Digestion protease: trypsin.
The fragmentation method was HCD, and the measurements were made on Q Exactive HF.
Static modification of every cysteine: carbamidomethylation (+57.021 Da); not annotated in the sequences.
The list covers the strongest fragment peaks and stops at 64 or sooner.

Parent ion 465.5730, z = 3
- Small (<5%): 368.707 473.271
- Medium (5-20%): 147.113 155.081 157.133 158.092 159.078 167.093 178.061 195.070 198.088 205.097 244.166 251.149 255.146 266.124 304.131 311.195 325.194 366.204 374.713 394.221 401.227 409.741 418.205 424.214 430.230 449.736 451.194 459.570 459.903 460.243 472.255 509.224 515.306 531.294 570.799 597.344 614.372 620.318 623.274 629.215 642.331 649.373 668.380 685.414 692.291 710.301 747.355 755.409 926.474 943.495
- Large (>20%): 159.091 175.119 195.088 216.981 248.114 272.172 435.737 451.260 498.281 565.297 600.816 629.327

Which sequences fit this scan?
HGAWGNSAVSRPR
Certainty: almost certain

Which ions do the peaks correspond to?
[(158.092, "y(1)-NH3"), (159.078, "internal SA"), (159.091, "imm(W)"), (167.093, "a(2)"), (175.119, "y(1)"), (195.088, "b(2)"), (248.114, "b(3)-H2O"), (255.146, "y(2)-NH3"), (266.124, "b(3)"), (272.172, "y(2)"), (459.570, "precursor-H2O(3+)"), (459.903, "precursor-NH3(3+)"), (472.255, "y(9)(2+)"), (498.281, "y(4)-NH3"), (509.224, "b(5)"), (515.306, "y(4)"), (565.297, "y(10)(2+)"), (597.344, "y(5)-NH3"), (600.816, "y(11)(2+)"), (614.372, "y(5)"), (620.318, "y(12)-H2O(2+)"), (623.274, "b(6)"), (629.327, "y(12)(2+)"), (668.380, "y(6)-NH3"), (685.414, "y(6)"), (692.291, "b(7)-H2O"), (710.301, "b(7)"), (755.409, "y(7)-NH3"), (926.474, "y(9)-NH3"), (943.495, "y(9)")]

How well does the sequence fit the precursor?
Calculated m/z 465.5727 implies an error of +0.6 ppm.

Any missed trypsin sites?
No missed sites.

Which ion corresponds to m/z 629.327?
Peak at m/z 629.327, assigned y(12)(2+): the last 12 residues (GAWGNSAVSRPR), charge 2+.